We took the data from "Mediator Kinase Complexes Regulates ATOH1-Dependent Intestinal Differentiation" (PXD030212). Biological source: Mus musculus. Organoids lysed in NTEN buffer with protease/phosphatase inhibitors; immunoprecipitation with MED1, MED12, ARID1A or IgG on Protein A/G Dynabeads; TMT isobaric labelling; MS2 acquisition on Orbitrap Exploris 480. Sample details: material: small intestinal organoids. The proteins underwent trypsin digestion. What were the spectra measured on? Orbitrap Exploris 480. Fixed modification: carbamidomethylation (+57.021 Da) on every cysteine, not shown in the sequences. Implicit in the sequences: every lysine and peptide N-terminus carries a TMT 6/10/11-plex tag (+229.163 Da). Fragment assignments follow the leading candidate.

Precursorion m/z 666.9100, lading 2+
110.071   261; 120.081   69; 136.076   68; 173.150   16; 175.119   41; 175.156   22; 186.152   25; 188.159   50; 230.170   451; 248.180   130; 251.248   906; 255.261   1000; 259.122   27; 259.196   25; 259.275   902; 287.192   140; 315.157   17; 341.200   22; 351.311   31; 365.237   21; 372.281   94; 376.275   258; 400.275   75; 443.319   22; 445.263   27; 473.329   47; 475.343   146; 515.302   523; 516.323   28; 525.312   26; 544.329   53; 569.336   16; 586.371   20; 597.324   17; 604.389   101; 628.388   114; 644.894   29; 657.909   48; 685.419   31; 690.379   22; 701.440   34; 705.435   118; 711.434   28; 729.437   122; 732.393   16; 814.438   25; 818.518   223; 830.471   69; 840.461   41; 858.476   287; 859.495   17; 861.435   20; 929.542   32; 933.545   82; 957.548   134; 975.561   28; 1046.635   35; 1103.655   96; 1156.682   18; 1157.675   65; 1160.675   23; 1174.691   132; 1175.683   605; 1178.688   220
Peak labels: {"y1 +K": 376.275, "y2 +V": 475.343, "y3 +Q[Deamidated]": 604.389, "y4 +T": 705.435, "y5 +L": 818.518, "y6 +D": 933.545, "y7 +I": 1046.635, "b1 +G": 287.192, "b2 +I": 400.275, "b3 +D": 515.302, "b4 +L": 628.388, "b5 +T": 729.437, "b6 +Q[Deamidated]": 858.476, "b7 +V": 957.548, "b6-H2O": 840.461, "a1": 259.196, "a2": 372.281, "a5": 701.440, "precursor-H2O++": 657.909, "cleaved tag": 230.170}
Shortlist: {"GIDLTQ[Deamidated]VK": "99%"}
Mods: deamidation on Q6
Elemental formula: C54[13C]8H107N11[15N]2O18
Theoretical neutral mass: 1331.8066 Da
Bonds covered: 7 of 7
Protein match: Dihydrolipoyllysine-residue acetyltransferase component of pyruvate dehydrogenase complex, mitochondrial (Dlat, Q8BMF4)
Position in protein: 364-371
Observed mass: 1331.805 Da